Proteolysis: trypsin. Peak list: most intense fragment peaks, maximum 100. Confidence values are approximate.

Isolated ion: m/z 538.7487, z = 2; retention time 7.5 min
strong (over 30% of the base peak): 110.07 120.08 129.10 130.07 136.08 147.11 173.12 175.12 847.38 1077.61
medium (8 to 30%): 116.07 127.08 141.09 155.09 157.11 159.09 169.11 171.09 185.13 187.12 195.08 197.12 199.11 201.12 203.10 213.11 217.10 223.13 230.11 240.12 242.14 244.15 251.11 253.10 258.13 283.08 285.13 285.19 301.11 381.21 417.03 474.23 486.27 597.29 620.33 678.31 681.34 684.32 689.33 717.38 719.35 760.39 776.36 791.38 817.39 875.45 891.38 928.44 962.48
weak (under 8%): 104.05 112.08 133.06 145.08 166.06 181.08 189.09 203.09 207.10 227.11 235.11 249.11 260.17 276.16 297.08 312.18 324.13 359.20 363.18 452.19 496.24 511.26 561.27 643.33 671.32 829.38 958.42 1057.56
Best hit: TQYSTDFSK, fairly confident
Mods: none
Chemical formula: C47H69N11O18
Calculated mass: 1075.4822 Da
Matched intensity: 12%
Bonds covered: 5 of 8
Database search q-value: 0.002
Assigned peaks: 381.21 (y3) | 496.24 (y4) | 597.29 (y5) | 684.32 (y6) | 847.38 (y7) | 958.42 (y8-NH3) | 120.08 (immonium F) | 136.08 (immonium Y)